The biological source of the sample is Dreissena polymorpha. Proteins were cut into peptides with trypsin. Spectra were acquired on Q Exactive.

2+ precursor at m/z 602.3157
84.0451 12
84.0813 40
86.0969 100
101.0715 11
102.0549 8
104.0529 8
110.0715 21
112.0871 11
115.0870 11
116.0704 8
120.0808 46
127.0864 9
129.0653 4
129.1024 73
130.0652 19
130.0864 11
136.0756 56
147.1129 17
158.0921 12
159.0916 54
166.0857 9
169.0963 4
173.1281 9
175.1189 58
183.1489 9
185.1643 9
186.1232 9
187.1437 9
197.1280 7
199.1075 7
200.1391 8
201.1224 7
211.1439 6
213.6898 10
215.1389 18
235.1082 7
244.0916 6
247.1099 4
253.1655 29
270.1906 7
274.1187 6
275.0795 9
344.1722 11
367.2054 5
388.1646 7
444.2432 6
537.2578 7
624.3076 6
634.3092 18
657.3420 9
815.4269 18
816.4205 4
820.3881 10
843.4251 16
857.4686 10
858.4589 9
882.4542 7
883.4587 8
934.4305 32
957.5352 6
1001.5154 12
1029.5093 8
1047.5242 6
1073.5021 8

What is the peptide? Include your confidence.
LRNWSWWR [90%]

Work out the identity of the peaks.
86.0969 = imm. L/I, 112.0871 = imm. R-NH3, 158.0921 = y1-NH3, 159.0916 = imm. W, 175.1189 = y1, 253.1655 = b2-NH3, 270.1906 = b2, 344.1722 = y2-NH3, 367.2054 = b3-NH3, 537.2578 = y7-NH3++, 634.3092 = y4, 657.3420 = b5, 815.4269 = a6, 820.3881 = y5, 843.4251 = b6, 934.4305 = y6, 1001.5154 = a7, 1029.5093 = b7, 1073.5021 = y7-NH3

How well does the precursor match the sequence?
Theoretical m/z 602.3121; mass error +5.9 ppm.

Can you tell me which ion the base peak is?
The identity of the m/z 86.0969 peak is imm. L/I: the immonium ion of leucine or isoleucine.

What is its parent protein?
Myosin motor domain-containing protein (DPMN_026642, A0A9D4RDQ0), residues 722 to 729.